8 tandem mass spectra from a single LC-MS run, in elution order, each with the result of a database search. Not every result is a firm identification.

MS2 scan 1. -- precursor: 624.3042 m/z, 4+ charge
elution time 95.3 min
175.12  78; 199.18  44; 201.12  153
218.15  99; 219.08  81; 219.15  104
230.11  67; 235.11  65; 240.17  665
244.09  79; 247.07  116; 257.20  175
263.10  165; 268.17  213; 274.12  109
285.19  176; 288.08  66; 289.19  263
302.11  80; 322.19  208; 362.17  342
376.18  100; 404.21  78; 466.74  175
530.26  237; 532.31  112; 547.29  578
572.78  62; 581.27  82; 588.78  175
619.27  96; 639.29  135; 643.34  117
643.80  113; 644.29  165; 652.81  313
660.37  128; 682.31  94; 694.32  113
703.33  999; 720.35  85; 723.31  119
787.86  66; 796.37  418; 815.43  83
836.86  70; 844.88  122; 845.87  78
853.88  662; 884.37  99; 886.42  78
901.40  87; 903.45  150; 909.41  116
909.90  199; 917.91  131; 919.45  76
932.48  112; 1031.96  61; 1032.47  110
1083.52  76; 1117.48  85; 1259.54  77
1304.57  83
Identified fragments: y2 +AK = 218.15, y3 +A = 289.19, y4 +D = 404.21, y5 +K = 532.31, y8 +ERD = 932.48, y8++ = 466.74, y10++ +ED = 588.78, y11++ +Q = 652.81, y12++ +T = 703.33, y13++ +W = 796.37, y14++ +D = 853.88, y15++ +Q = 917.91, y17++ +DL = 1031.96, b2 +[+43.0058]-KI = 285.19, b4 +FD = 547.29, b5 +L = 660.37, b7 +QD = 903.45, y2-NH3 = 201.12, y11-H2O++ = 643.80, y11-NH3++ = 644.29, y12-H2O++ = 694.32, y13-NH3++ = 787.86, y14-H2O++ = 844.88, b2-NH3 = 268.17, b4-NH3 = 530.26, b5-NH3 = 643.34, b7-NH3 = 886.42, a2 = 257.20, int(TQ) = 230.11, int(FD-CO) = 235.11, int(QD) = 244.09, int(FD) = 263.10, int(DW-CO) = 274.12, int(DW) = 302.11, int(IFD) = 376.18, y17++ isotope = 1032.47
Assignment: [+43.0058]-KIFDLQDWTQEDERDKDAAK, very strong
Precursor mass error: +4.2 ppm
Neutral mass: 2493.188 Da

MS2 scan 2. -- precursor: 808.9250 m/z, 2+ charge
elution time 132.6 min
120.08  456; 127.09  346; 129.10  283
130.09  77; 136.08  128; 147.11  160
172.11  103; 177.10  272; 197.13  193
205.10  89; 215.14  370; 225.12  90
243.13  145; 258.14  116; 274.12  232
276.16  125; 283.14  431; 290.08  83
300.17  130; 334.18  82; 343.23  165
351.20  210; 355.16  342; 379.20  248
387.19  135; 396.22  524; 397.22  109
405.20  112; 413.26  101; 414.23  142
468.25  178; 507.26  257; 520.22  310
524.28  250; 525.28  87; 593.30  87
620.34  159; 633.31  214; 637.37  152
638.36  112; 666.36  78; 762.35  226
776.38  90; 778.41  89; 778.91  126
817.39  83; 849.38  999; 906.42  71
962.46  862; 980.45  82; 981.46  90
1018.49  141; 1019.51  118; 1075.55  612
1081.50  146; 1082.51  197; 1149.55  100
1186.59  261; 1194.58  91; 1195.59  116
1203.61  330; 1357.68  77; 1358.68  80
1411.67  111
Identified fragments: y1 +K = 147.11, y2 +E = 276.16, y3 +E = 405.20, y4 +D = 520.22, y5 +L = 633.31, y6 +E = 762.35, y7 +S = 849.38, y8 +L = 962.46, y9 +L = 1075.55, y10 +Q = 1203.61, y11++ +K = 666.36, b3 +[+43.0058]-EIK = 414.23, y1-H2O = 129.10, y1-NH3 = 130.09, y3-H2O = 387.19, y10-NH3 = 1186.59, y10-H2O++ = 593.30, b3-H2O = 396.22, b4-H2O = 524.28, b5-H2O = 637.37, a2 = 258.14, int(EL-CO) = 215.14, int(EL-H2O) = 225.12, int(EL) = 243.13
Assignment: [+43.0058]-EIKQLLSELDEEK, moderate; or EIK[+43.0058]QLLSELDEEK, very weak
Neutral mass: 1615.835 Da

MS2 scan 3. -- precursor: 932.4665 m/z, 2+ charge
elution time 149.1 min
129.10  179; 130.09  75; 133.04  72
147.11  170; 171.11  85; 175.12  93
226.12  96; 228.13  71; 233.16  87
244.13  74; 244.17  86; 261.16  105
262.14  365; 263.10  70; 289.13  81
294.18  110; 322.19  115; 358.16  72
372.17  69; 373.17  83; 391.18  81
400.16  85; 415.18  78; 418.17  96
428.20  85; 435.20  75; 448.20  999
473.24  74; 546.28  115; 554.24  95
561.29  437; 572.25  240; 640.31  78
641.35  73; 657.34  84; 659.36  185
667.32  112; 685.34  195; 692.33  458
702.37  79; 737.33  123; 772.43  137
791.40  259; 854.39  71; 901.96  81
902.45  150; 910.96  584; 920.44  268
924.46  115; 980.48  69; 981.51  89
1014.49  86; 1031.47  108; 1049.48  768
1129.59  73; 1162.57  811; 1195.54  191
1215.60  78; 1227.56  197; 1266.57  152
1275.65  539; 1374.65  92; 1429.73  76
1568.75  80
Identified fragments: y1 +K = 147.11, y2 +D = 262.14, y3 +E = 391.18, y4 +G = 448.20, y5 +I = 561.29, y6 +M = 692.33, y7 +V = 791.40, y8 +E = 920.44, y9 +E = 1049.48, y10 +I = 1162.57, y11 +L = 1275.65, b2 +LG = 171.11, b4 +SC[+57.0215] = 418.17, b6 +K[+43.0058]L = 702.37, y1-H2O = 129.10, y1-NH3 = 130.09, y2-H2O = 244.13, y3-H2O = 373.17, y9-H2O = 1031.47, y12-NH3 = 1429.73, b4-H2O = 400.16, b5-NH3 = 572.25, b6-NH3 = 685.34, int(EEV) = 358.16, int(IGED) = 415.18, int(EVMI) = 473.24, imm C(cam) = 133.04
Assignment: LGSC[+57.0215]K[+43.0058]LIEEVMIGEDK, weak; or [+43.0058]-LGSC[+57.0215]KLIEEVMIGEDK, weak
Neutral mass: 1862.918 Da

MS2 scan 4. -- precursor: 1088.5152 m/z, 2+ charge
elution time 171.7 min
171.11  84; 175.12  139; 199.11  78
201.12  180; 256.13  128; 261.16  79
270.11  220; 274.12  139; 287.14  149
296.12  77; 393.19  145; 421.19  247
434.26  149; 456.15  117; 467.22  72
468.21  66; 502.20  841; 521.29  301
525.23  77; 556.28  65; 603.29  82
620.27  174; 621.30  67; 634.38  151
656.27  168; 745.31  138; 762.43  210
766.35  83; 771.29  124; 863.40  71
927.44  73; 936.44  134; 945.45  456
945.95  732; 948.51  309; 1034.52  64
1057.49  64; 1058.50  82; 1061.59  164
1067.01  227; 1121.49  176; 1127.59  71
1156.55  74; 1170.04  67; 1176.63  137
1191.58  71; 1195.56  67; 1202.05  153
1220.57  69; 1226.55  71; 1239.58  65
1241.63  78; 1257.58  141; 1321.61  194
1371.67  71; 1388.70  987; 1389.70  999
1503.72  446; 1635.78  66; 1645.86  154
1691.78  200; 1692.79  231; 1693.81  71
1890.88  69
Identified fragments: y4 = 434.26, y5 +S = 521.29, y6 +L = 634.38, y7 +Q = 762.43, y8 +W = 948.51, y9 +I = 1061.59, y10 +D = 1176.63, y12 +PD = 1388.70, y13 +D = 1503.72, y15 +GM = 1691.78, y17++ +PT = 945.45, b2 +[+43.0058]-KD = 287.14, y12-NH3 = 1371.67, y17-H2O++ = 936.44, b2-NH3 = 270.11, b4-H2O = 467.22, b4-NH3 = 468.21, b5-NH3 = 525.23, b6-NH3 = 656.27, b7-NH3 = 771.29, int(PTG) = 256.13, int(PTGMD) = 502.20, y17++ isotope = 945.95, y12 isotope = 1389.70, y15 isotope = 1692.79
Assignment: [+43.0058]-KDPTGMDPDDIWQLSSSLK, very strong
Precursor mass error: +0.2 ppm
Neutral mass: 2175.016 Da

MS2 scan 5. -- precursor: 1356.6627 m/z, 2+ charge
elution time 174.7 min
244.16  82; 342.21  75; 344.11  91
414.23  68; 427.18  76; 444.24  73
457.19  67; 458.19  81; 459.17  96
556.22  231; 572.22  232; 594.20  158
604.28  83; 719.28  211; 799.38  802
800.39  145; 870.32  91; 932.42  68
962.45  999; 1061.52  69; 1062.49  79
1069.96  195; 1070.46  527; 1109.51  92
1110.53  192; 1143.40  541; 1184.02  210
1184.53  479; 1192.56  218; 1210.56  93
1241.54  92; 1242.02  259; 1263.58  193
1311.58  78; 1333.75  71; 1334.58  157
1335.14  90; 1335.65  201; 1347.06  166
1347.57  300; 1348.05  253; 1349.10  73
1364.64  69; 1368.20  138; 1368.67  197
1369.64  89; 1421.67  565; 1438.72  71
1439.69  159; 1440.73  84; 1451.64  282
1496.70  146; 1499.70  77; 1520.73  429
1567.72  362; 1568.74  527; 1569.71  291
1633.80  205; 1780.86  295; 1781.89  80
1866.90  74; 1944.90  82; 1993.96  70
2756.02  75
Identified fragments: y2 +PK = 244.16, y4 +AE = 444.24, y7 +PEE = 799.38, y8 +Y = 962.45, y9 +V = 1061.52, y10 +M = 1192.56, y11 +A = 1263.58, y12 +T = 1364.64, y13 +G = 1421.67, y14 +V = 1520.73, y15 +I = 1633.80, y16 +F = 1780.86, b3 +[+43.0058]-LGK = 342.21, b9-NH3 = 1062.49, b18-NH3 = 1993.96, int(PEEA) = 427.18, int(EEAE) = 459.17, int(PEEAE) = 556.22
Assignment: [+43.0058]-LGKDPNTYFIVGTAMVYPEEAEPK, weak; or LGK[+43.0058]DPNTYFIVGTAMVYPEEAEPK, weak
Neutral mass: 2711.311 Da

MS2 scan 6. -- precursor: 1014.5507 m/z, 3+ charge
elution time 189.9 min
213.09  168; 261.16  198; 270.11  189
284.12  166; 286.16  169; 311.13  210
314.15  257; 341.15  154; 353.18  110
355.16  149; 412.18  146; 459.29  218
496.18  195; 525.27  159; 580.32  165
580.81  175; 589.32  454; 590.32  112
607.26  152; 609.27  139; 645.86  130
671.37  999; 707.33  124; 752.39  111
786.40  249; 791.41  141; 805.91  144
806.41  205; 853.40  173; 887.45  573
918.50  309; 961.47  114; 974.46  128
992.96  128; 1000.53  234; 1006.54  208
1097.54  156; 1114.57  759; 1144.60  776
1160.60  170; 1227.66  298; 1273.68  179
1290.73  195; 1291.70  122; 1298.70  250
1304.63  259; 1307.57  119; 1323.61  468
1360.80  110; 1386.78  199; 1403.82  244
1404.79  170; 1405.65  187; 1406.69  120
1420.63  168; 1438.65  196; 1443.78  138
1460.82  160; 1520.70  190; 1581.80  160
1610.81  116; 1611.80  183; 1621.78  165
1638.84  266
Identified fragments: y5 = 459.29, y7 +PD = 671.37, y8 +D = 786.40, y9 +T = 887.45, y10 +L = 1000.53, y11 +N = 1114.57, y12 +I = 1227.66, y13 +A = 1298.70, y16 +PDA = 1581.80, y16++ = 791.41, y17 +G = 1638.84, b9 = 1006.54, b10++ +K[+43.0058] = 589.32, b11 +L = 1290.73, b11++ = 645.86, b12 +L = 1403.82, b13 +G = 1460.82, y11-NH3 = 1097.54, y17-NH3 = 1621.78, b3-NH3 = 353.18, b10-NH3 = 1160.60, b10-H2O++ = 580.32, b10-NH3++ = 580.81, b11-NH3 = 1273.68, b12-NH3 = 1386.78, b13-NH3 = 1443.78, int(PD) = 213.09, int(GPD) = 270.11, int(PDA) = 284.12, int(GPDA) = 341.15, int(PDAA) = 355.16, int(PDGALA) = 525.27
Assignment: QQLVASHLEK[+43.0058]LLGPDAAINLTDPDGALAK, strong
Precursor mass error: +3.6 ppm
Neutral mass: 3040.630 Da
Further peaks fit a co-eluting peptide: IFFTDTC[+57.0215]PEPLFSELGR (2+, m/z 1015.00): b2 = 261.16, y8 = 918.50, y10 = 1144.60, y11 = 1304.63, y13 = 1520.70

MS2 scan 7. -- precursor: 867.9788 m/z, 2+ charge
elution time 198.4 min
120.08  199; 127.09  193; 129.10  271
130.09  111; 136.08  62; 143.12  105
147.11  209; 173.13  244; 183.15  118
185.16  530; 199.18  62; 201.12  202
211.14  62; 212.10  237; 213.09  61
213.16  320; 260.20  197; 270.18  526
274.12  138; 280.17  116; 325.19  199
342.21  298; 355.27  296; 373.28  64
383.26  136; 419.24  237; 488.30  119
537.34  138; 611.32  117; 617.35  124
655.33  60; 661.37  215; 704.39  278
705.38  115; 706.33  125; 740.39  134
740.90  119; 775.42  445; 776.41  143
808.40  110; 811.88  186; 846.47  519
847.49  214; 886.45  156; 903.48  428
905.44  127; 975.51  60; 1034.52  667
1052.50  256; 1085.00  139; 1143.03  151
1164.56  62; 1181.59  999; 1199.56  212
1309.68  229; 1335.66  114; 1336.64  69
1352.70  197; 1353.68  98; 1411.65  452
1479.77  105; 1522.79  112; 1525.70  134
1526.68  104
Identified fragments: y1 +K = 147.11, y2 +L = 260.20, y3 +L = 373.28, y4 +D = 488.30, y5 +E = 617.35, y6 +S = 704.39, y7 +A = 775.42, y8 +Q = 903.48, y9 +M = 1034.52, y10 +F = 1181.59, y13 +GLK[+43.0058] = 1522.79, b2 +LV = 213.16, b3 +G = 270.18, b4 +L = 383.26, y1-H2O = 129.10, y1-NH3 = 130.09, y3-H2O = 355.27, y8-NH3 = 886.45, y10-NH3 = 1164.56, y11-NH3 = 1335.66, b5-NH3 = 537.34, a2 = 185.16, int(GLK[+43.0058]) = 342.21, imm F = 120.08
Assignment: LVGLK[+43.0058]FMQASEDLLK, very strong
Precursor mass error: +2.6 ppm
Neutral mass: 1733.943 Da

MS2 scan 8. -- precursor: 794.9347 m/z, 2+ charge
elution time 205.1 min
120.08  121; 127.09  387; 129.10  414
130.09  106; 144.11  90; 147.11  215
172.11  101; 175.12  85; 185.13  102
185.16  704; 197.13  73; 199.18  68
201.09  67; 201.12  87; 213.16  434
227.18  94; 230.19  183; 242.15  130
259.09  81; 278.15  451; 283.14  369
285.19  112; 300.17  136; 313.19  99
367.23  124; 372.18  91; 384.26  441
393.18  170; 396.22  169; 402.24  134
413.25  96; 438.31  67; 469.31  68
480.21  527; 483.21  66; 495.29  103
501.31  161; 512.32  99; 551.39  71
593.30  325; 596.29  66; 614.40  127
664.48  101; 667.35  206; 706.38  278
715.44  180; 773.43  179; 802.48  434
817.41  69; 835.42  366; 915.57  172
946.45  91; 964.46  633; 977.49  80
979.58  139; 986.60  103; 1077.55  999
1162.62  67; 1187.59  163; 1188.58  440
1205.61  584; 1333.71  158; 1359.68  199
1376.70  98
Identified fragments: y1 +K = 147.11, y2 +M = 278.15, y3 +D = 393.18, y4 +S = 480.21, y5 +L = 593.30, y6 +L = 706.38, y7 +E = 835.42, y8 +E = 964.46, y9 +L = 1077.55, y10 +Q = 1205.61, y11 +K = 1333.71, y11++ = 667.35, b3 +[+43.0058]-VLK = 384.26, b4 +Q = 512.32, y1-H2O = 129.10, y1-NH3 = 130.09, y7-H2O = 817.41, y8-H2O = 946.45, y10-H2O = 1187.59, y10-NH3 = 1188.58, b3-NH3 = 367.23, b4-NH3 = 495.29, int(LL-CO) = 199.18, int(LS) = 201.12, int(LL) = 227.18, int(QL) = 242.15, int(EE) = 259.09, int(LEE) = 372.18
Assignment: [+43.0058]-VLKQLEELLSDMK, very strong
Precursor mass error: +0.4 ppm
Neutral mass: 1587.855 Da

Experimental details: This sample is of Homo sapiens origin. Recorded for this sample: strain: LoVo. Proteins were cut into peptides with trypsin. Fragmentation by HCD.